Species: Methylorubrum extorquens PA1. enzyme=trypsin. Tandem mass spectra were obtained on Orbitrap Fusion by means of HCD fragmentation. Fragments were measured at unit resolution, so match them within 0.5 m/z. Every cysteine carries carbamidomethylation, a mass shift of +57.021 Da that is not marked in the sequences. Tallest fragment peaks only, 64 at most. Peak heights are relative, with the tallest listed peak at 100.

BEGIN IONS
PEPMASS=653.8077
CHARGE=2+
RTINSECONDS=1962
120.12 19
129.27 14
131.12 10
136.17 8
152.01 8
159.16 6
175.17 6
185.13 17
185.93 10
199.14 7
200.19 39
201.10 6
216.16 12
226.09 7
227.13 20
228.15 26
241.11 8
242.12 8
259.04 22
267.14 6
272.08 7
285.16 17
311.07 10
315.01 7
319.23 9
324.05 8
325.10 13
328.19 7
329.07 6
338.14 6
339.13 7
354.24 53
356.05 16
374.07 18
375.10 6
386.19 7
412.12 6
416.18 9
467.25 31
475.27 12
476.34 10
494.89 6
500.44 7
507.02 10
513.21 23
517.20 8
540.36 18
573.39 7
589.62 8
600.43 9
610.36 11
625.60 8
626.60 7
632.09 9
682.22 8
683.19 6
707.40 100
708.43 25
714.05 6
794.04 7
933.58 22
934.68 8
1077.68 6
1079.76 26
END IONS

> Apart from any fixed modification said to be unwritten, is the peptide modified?
No, there is none to report.

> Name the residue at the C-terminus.
Tyrosine, symbol Y.

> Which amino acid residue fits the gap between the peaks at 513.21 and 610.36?
A difference of 97.15 is observed; it matches proline (P), residue mass 97.05.

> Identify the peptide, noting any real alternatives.
SASGAPEPPPPHY
Confidence: firm
Not ruled out: -

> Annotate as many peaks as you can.
y2: 319.23
y3: 416.18
y4: 513.21
y5: 610.36
y6: 707.40
y6++: 354.24
y8: 933.58
y8++: 467.25
b2: 159.16
b5: 374.07
b7: 600.43
b3-H2O: 228.15
b4-H2O: 285.16
b5-H2O: 356.05
a2: 131.12
imm. Y: 136.17
b5 13C: 375.10
y6 13C: 708.43
y8 13C: 934.68

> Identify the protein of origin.
Protein SlyX homolog (slyX, B7KT65), residues 60 to 72.

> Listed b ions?
b2, b5 and b7.

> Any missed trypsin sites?
The peptide contains none.

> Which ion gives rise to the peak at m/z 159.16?
m/z 159.16 is assigned as b2, that is, the first 2 residues (SA), charge 1+.